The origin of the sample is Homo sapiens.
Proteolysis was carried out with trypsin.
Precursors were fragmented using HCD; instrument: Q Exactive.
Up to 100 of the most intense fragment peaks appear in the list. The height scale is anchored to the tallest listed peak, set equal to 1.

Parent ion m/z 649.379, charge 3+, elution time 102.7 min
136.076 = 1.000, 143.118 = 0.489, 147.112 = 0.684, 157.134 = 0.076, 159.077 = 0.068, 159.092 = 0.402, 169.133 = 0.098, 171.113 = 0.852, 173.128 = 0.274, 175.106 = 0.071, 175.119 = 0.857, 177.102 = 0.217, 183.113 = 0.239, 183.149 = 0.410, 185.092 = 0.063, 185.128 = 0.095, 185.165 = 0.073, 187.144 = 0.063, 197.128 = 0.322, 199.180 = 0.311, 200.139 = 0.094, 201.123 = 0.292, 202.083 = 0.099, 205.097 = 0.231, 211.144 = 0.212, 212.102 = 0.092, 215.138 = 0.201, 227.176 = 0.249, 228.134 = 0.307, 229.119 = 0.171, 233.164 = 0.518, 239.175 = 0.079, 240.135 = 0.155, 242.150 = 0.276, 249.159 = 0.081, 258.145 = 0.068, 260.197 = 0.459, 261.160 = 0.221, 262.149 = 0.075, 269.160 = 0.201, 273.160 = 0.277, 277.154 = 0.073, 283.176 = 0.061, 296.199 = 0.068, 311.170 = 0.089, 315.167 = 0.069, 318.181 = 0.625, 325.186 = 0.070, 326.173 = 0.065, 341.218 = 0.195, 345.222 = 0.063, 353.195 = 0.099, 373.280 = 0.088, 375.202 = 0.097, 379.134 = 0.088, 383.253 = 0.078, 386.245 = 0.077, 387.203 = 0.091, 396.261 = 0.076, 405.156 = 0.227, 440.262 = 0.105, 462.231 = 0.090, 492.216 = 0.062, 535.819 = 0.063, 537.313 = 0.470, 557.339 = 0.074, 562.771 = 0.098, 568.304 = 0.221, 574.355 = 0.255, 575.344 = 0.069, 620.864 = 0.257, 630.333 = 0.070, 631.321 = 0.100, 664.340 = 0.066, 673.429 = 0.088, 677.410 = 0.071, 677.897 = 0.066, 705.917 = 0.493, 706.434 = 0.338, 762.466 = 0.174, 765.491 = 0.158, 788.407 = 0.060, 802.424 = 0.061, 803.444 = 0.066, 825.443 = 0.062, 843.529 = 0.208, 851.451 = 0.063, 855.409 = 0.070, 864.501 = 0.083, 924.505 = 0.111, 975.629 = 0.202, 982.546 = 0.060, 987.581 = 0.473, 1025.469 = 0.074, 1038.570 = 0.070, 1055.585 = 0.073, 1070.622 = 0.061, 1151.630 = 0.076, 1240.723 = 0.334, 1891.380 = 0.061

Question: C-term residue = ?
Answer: Lysine, symbol K.

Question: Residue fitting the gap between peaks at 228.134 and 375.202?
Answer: It works out to 147.068, which fits phenylalanine (F) (residue mass 147.068).

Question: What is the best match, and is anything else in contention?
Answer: [+57.0215]-IGFLGLGLMGSGIVSNLLK (confidence 85%)

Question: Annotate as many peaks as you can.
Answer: y(1) (147.11), y(2) (260.20), y(3) (373.28), y(3)^2+ (187.14), y(5) (574.36), y(6) (673.43), y(8) (843.53), y(10) (987.58), b(1) (171.11), b(2) (228.13), b(3) (375.20), a(1) (143.12), a(2) (200.14), int. GSG (202.08), int. SGI-18 (240.14), int. SGI (258.15), int. SNL (315.17), int. GFL (318.18), int. NLL (341.22)

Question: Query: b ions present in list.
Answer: b1, b2 and b3.